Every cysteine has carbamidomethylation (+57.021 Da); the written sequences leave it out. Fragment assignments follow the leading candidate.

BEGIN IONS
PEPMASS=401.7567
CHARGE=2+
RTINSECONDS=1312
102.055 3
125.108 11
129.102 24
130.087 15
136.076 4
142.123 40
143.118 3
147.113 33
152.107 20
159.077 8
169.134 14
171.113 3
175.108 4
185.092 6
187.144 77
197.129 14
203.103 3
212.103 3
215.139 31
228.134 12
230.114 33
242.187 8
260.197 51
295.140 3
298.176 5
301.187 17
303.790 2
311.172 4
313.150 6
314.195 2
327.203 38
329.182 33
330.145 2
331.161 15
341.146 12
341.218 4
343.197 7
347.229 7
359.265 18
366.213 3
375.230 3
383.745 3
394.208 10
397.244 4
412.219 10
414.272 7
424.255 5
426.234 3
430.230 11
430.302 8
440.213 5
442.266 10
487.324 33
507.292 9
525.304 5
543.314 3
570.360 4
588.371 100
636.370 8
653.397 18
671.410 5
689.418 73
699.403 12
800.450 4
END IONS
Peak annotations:
y1 +K	147.113
y2 +L	260.197
y3 +V	359.265
y4 +A	430.302
y5 +G	487.324
y6 +T	588.371
y7 +T	689.418
b2 +LT	215.139
b6	543.314
y1-H2O	129.102
y1-NH3	130.087
y2-H2O	242.187
y6-H2O	570.360
y7-H2O	671.410
b2-H2O	197.129
b3-H2O	298.176
b5-H2O	426.234
b6-H2O	525.304
a2	187.144
int AV-CO	143.118
int TG	159.077
int AV	171.113
int TT-CO	175.108
int TT-H2O	185.092
int TT	203.103
int TGA-H2O	212.103
int GAV	228.134
int TGA	230.114
int TGAV	329.182
int TTGA	331.161
int GAVL	341.218
Likeliest peptide: LTTGAVLK
Probability: 99%
Other possibilities: none close
Modified residues: none
Molecular formula: C36H67N9O11
Theoretical neutral mass: 801.4960 Da
Precursor mass error: +3.5 ppm
Share of listed intensity explained: 67%
Cleavages seen: 7 of 7
From protein: Melanotransferrin-like (LOC116294813, A0A6P8HPN3)
Residues: 14-21
Specificity: one end was not made by the enzyme
Order taken from the database: none

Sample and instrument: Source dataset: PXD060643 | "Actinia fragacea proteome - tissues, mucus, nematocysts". The sample is from Actinia fragacea. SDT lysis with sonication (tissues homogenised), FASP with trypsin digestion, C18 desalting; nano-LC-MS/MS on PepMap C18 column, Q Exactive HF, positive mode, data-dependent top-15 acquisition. Recorded for this sample: extract: SDT buffer protein extract, trypsin digest. Digestion was done with trypsin. The fragmentation method was HCD, and the measurements were made on Q Exactive HF.